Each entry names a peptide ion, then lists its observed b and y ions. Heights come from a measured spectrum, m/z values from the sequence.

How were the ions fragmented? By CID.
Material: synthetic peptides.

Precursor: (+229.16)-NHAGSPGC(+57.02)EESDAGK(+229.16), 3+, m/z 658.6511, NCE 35
252.671 : 0.020 y3^2
305.169 : 0.160 b4^2
310.184 : 0.010 y4^2
344.213 : 0.030 b1
348.685 : 0.030 b5^2
353.700 : 0.030 y5^2
376.276 : 0.120 y1
397.211 : 0.020 b6^2
418.222 : 0.050 y6^2
425.722 : 0.050 b7^2
433.297 : 0.470 y2
481.272 : 0.130 b2
482.743 : 0.050 y7^2
504.334 : 0.390 y3
505.737 : 0.190 b8^2
552.309 : 0.170 b3
562.758 : 0.100 y8^2
570.259 : 0.360 b9^2
591.269 : 0.060 y9^2
609.331 : 0.200 b4
619.361 : 0.330 y4
634.780 : 0.740 b10^2
639.795 : 1.000 y10^2
678.296 : 0.390 b11^2
683.311 : 0.020 y11^2
696.363 : 0.340 b5
706.393 : 0.380 y5
711.822 : 0.070 y12^2
735.810 : 0.690 b12^2
747.341 : 0.040 y13^2
771.328 : 0.660 b13^2
793.415 : 0.040 b6
799.839 : 0.090 b14^2
815.870 : 0.020 y14^2
835.436 : 0.190 y6
850.437 : 0.080 b7
964.478 : 0.060 y7
1010.468 : 0.010 b8
1124.509 : 0.010 y8
1278.583 : 0.020 y10

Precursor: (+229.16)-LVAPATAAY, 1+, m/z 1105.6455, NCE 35
343.254 : 0.170 b1
442.323 : 0.500 b2
513.360 : 0.950 b3
593.293 : 0.160 y6
610.413 : 0.050 b4
664.330 : 0.090 y7
681.450 : 0.270 b5
763.398 : 0.020 y8
782.497 : 0.450 b6
853.534 : 0.740 b7
924.572 : 1.000 b8

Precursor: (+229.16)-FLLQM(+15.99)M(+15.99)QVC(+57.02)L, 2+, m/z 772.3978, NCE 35
292.133 : 0.388 y2
377.239 : 0.071 b1
391.201 : 0.059 y3
490.323 : 0.106 b2
519.260 : 0.035 y4
603.407 : 0.235 b3
666.295 : 0.071 y5
731.465 : 0.165 b4
813.330 : 0.106 y6
878.501 : 0.094 b5
941.389 : 0.165 y7
1025.536 : 0.094 b6
1054.473 : 0.082 y8
1153.595 : 0.165 b7
1167.557 : 0.059 y9
1252.663 : 1.000 b8

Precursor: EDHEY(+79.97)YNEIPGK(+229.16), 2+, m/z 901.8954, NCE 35
376.276 : 0.090 y1
433.297 : 0.030 y2
530.350 : 1.000 y3
643.434 : 0.130 y4
714.261 : 0.010 b11^2
754.208 : 0.020 b5
772.477 : 0.050 y5
779.861 : 0.110 y10^2
837.374 : 0.140 y11^2
886.520 : 0.060 y6
917.271 : 0.010 b6
1049.583 : 0.050 y7
1160.357 : 0.030 b8
1273.441 : 0.210 b9
1292.613 : 0.020 y8
1421.655 : 0.010 y9
1427.515 : 0.010 b11

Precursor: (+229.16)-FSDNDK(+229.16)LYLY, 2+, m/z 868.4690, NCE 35
377.239 : 0.060 b1
464.271 : 0.030 b2
579.298 : 0.450 b3
583.316 : 0.210 b6^2
639.858 : 0.450 b7^2
693.341 : 0.020 b4
721.390 : 1.000 b8^2
777.932 : 0.960 b9^2
808.367 : 0.610 b5
928.570 : 0.510 y5
1043.597 : 0.030 y6
1157.640 : 0.320 y7
1165.625 : 0.020 b6
1272.667 : 0.030 y8
1278.709 : 0.030 b7
1359.699 : 0.100 y9

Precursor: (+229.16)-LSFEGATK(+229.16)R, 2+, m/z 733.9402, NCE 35
343.254 : 0.423 b1
381.245 : 0.085 y5^2
430.286 : 0.211 b2
445.766 : 0.028 y6^2
519.301 : 0.056 y7^2
532.377 : 0.127 y2
562.817 : 0.085 y8^2
577.355 : 0.197 b3
633.424 : 0.183 y3
646.884 : 0.535 b8^2
704.462 : 0.803 y4
706.397 : 1.000 b4
761.483 : 0.901 y5
763.419 : 0.085 b5
834.456 : 0.113 b6
890.526 : 0.253 y6
935.504 : 0.070 b7
1037.594 : 0.310 y7
1124.626 : 0.690 y8
1292.761 : 0.380 b8